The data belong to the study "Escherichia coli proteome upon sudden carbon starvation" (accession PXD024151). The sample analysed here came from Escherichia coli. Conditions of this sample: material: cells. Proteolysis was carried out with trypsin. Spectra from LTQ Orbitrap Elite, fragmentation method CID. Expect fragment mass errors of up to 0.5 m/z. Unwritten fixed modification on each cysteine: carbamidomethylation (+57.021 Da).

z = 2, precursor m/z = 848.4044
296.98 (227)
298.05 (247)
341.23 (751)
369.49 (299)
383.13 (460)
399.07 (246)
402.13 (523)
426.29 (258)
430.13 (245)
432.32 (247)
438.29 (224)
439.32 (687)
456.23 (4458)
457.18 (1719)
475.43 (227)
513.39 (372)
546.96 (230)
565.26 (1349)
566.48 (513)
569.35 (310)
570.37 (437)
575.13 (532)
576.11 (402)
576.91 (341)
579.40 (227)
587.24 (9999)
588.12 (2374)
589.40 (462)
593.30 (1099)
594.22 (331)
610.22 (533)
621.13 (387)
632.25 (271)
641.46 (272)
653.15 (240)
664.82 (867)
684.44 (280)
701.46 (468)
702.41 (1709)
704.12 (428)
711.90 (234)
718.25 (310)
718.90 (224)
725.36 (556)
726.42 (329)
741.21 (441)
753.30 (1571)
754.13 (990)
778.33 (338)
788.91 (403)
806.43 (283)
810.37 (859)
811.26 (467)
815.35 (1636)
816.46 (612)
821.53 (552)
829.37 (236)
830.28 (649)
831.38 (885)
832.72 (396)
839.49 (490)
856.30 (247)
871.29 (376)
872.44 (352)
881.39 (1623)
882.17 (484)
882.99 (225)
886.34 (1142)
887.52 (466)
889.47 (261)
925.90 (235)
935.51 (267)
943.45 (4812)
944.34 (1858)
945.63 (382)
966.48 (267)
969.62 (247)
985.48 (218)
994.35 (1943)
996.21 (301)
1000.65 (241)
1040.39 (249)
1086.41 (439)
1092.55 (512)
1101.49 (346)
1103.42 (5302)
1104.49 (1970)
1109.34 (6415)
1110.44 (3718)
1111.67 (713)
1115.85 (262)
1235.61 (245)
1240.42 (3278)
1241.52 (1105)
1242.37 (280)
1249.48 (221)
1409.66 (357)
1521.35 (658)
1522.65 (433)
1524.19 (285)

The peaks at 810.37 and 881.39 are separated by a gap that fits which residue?
Here the gap is 71.02, a match for alanine (A) with its residue mass of 71.04.

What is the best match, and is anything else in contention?
  [Gln->pyro-Glu]-QSGISHCGALDMPALR - 99%

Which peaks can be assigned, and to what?
ion	m/z
y(5)+	587.24
y(6)+	702.41
y(7)+	815.35
y(8)+	886.34
y(9)+	943.45
y(10)+	1103.42
b(6)+	593.30
b(7)+	753.30
b(8)+	810.37
b(9)+	881.39
b(10)+	994.35
b(11)+	1109.34
y(10)-NH3+	1086.41
b(6)-H2O+	575.13
a(6)+	565.26
a(7)+	725.36
y(4)+ or b(5)+	456.23
y(11)+ or b(12)+	1240.42
y(5)+ 13C	588.12
b(6)+ 13C	594.22
b(7)+ 13C	754.13
b(8)+ 13C	811.26
y(7)+ 13C	816.46
y(8)+ 13C	887.52
y(9)+ 13C	944.34
y(10)+ 13C	1104.49
b(11)+ 13C	1110.44

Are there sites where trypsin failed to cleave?
No site was missed.

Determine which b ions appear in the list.
b6, b7, b8, b9, b10 and b11.